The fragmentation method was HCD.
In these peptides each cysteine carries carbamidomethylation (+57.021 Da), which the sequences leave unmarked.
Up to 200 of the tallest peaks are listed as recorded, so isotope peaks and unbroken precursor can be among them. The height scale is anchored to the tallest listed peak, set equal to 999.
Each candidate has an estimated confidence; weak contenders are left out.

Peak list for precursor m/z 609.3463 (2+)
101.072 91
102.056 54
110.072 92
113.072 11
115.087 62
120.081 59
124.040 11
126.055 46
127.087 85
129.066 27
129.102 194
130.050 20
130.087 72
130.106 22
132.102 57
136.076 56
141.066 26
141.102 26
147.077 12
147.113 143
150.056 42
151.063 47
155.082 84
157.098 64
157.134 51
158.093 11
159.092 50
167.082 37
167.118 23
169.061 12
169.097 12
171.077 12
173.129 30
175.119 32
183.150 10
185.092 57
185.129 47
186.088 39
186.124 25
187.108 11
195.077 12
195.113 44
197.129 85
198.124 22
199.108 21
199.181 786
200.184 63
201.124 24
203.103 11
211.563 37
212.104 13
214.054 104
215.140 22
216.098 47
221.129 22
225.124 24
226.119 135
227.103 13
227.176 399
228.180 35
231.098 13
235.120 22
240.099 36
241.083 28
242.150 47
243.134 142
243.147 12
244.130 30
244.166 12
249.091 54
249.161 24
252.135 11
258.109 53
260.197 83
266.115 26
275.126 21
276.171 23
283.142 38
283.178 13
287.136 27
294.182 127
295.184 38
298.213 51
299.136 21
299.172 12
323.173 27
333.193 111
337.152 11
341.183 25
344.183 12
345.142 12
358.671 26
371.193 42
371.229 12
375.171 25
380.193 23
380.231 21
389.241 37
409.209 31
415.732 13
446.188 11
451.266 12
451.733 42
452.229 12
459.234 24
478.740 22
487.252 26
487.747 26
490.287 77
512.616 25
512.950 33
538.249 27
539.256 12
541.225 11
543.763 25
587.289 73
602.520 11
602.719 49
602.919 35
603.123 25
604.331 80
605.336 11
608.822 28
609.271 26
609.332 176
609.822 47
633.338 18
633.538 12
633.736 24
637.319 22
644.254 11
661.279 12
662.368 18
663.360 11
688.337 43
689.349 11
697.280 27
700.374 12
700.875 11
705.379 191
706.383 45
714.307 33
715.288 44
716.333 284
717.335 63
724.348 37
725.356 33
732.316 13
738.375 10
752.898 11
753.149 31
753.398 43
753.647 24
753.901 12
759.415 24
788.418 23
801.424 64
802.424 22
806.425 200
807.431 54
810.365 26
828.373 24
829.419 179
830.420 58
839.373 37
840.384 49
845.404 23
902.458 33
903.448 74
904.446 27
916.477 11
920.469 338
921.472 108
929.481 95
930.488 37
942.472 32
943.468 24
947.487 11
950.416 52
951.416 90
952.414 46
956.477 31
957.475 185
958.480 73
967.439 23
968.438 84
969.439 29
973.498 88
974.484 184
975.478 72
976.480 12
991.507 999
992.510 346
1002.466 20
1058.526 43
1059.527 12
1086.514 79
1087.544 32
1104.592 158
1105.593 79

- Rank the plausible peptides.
  ILANTTNTELK (confidence 0.90)

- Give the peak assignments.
  E immonium: 102.056
y1-H2O: 129.102
y1-NH3: 130.087
y1-H2O isotope: 130.106
y1: 147.113
internal LA-CO: 157.134
internal AN-CO: 158.093
internal TT-H2O: 185.092
internal LA: 185.129
internal AN: 186.088
a2: 199.181
a2 isotope: 200.184
internal TT: 203.103
internal EL-CO: 215.140
internal NT: 216.098
internal EL-H2O: 225.124
b2: 227.176
b2 isotope: 228.180
internal TE: 231.098
internal EL: 243.134
y2: 260.197
internal ANT: 287.136
b3: 298.213
internal LAN: 299.172
internal TEL: 344.183
internal NTE: 345.142
y3-H2O: 371.229
y3: 389.241
internal TNTE: 446.188
y8-H2O^2+: 451.733
y8-NH3^2+: 452.229
y9-H2O^2+: 487.252
y9-NH3^2+: 487.747
y4: 490.287
y5: 604.331
y5 isotope: 605.336
y6: 705.379
y6 isotope: 706.383
y7-H2O: 788.418
y7: 806.425
y7 isotope: 807.431
y8-H2O: 902.458
y8-NH3: 903.448
y8-NH3 isotope: 904.446
y8: 920.469
y8 isotope: 921.472
y9-H2O: 973.498
y9-NH3: 974.484
y9: 991.507
y9 isotope: 992.510
y10: 1104.592
y10 isotope: 1105.593

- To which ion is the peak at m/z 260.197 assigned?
  The peak at m/z 260.197 belongs to y2, i.e. the last 2 residues (LK), charge 1+.

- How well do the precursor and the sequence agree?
  Theoretical m/z = 609.3404, thus error = +9.6 ppm.

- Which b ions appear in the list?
  b2 and b3.